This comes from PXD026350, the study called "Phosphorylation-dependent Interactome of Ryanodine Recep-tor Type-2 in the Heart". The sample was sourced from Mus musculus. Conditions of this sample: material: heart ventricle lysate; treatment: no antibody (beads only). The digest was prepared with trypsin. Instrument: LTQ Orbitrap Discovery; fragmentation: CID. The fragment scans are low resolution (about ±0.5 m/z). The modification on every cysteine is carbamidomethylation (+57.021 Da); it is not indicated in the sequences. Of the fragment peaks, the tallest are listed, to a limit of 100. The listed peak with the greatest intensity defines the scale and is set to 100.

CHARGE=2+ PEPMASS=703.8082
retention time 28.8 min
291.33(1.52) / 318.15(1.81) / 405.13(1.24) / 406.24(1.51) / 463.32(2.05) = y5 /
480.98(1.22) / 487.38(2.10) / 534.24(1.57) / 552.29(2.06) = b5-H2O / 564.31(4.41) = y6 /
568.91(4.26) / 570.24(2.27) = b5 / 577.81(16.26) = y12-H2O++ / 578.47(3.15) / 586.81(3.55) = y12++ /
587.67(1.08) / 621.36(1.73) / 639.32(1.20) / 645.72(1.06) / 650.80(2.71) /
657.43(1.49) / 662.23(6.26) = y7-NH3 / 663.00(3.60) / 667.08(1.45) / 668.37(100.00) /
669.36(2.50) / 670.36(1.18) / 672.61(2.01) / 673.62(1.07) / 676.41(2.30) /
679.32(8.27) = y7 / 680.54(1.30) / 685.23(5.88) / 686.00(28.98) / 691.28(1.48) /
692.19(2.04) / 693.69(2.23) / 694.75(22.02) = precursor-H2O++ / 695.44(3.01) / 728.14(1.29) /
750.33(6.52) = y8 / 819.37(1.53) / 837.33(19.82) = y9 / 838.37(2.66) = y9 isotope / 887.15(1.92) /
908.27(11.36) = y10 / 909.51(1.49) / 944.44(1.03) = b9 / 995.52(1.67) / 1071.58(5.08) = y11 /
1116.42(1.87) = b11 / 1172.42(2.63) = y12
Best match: FSTYASADTGDSGK
ID confidence: very strong
PTMs: none
Molecular formula: C59H87N15O25
Explained intensity: 38%
Bonds covered: 9 of 13
Protein's organism: Mus musculus
Observed mass: 1405.602 Da
Cleavage: one end was not made by the enzyme
Residues the ladder does not order: F1-S2, G10-D11, S12-K14